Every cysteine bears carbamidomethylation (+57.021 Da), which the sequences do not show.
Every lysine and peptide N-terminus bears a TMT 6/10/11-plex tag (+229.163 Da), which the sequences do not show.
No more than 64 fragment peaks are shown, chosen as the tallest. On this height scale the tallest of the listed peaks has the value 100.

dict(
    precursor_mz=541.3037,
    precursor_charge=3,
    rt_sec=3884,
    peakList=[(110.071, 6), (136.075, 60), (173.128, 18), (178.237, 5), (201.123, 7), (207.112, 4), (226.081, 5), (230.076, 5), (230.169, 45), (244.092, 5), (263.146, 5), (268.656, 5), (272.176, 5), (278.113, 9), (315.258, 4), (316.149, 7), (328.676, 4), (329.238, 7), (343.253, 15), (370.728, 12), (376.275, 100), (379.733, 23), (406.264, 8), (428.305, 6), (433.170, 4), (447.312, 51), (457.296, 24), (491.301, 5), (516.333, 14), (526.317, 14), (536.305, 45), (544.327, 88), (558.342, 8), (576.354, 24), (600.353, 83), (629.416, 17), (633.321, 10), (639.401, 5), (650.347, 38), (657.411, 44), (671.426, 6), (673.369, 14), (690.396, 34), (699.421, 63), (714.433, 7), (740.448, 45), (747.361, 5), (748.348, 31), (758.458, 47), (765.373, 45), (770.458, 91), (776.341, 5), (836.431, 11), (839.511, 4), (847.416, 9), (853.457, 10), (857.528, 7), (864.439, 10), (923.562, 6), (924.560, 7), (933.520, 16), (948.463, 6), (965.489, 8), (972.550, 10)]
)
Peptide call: INSITVDNCK (confidence 0.99)
Mods: only the fixed ones; Formula: C63[13C]8H122N16[15N]2O22S; Mass error: -1.1 ppm; Matched intensity: 55%; Bond coverage: 9 of 9; Measured neutral mass: 1620.889 Da
Peak identities:
- 376.28: y1
- 544.33: b3
- 758.46: b5
- 536.31: y2
- 765.37: y4
- 230.17: whole tag
- 740.45: b5-H2O
- 657.41: b4
- 650.35: y3
- 748.35: y4-NH3
- 457.30: b2
- 173.13: int(SI-CO)
- 629.42: a4
- 343.25: b1
- 516.33: a3
- 526.32: b3-H2O
- 864.44: y5
- 633.32: y3-NH3
- 972.55: b7
- 847.42: y5-NH3
- 965.49: y6
- 857.53: b6
- 201.12: int(SI)
- 316.15: int(TVD)
- 948.46: y6-NH3
- 268.66: y2++
- 639.40: b4-H2O
- 747.36: y4-H2O
- 230.08: int(DN)
- 315.26: a1
- 839.51: b6-H2O

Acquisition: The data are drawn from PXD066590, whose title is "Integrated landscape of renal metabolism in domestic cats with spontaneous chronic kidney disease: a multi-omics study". Sample organism: Felis catus. Proteins were subjected to digestion with trypsin. Spectrometer: Orbitrap Fusion Lumos.